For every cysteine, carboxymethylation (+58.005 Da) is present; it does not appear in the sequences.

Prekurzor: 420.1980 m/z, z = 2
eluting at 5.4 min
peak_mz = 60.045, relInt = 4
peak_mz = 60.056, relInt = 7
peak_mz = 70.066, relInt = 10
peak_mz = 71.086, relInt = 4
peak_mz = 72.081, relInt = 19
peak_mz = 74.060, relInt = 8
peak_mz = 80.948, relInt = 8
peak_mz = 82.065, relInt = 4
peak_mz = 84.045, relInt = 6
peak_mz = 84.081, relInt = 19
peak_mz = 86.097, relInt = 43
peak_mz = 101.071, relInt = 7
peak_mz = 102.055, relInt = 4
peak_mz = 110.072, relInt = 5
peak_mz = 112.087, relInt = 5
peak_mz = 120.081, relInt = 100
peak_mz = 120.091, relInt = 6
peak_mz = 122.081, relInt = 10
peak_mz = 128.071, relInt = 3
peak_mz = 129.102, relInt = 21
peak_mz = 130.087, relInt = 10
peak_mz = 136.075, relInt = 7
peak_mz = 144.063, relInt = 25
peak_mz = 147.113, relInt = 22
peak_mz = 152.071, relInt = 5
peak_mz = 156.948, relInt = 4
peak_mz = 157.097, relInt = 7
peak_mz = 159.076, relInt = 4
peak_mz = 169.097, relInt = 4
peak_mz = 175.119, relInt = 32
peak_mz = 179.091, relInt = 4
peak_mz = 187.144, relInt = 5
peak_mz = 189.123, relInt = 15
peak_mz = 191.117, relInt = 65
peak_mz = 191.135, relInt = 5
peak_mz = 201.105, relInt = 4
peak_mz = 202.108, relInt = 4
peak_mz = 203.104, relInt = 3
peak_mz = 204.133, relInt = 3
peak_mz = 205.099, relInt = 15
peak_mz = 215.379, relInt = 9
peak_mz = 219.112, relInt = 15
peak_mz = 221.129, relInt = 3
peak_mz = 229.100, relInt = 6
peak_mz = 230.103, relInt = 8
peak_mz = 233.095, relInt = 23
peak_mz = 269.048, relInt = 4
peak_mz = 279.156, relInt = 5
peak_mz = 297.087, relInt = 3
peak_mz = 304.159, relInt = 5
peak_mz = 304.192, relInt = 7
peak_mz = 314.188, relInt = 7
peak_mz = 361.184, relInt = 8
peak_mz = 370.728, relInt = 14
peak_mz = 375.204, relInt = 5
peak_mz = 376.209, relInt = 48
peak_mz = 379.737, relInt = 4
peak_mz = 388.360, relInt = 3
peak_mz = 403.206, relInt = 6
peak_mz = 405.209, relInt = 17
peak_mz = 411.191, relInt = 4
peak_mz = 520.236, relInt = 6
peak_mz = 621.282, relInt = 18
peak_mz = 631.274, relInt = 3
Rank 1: AFTDTER
ID confidence: 0.98
Modifications: none | Theoretical neutral mass: 838.3821 Da | Precursor error: -0.8 ppm | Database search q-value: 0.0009 | Neutral mass: 838.381 Da | Residues the ladder does not order: A1-F2
Fragment matches: 74.060: imm T; 84.045: imm E-H2O; 102.055: imm E; 112.087: imm R-NH3; 120.081: imm F; 175.119: y1+; 191.117: a2+; 219.112: b2+; 304.159: y2+; 405.209: y3+; 411.191: precursor-H2O++; 520.236: y4+; 621.282: y5+

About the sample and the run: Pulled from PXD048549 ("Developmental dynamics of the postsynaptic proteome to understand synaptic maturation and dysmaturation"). The study covers Callithrix jacchus and Mus musculus. Recorded for this sample: health: normal; time: adult; extract: postsynaptic density fraction. The peptides result from digestion with trypsin. Acquisition details: instrument Q Exactive HF-X, fragmentation HCD.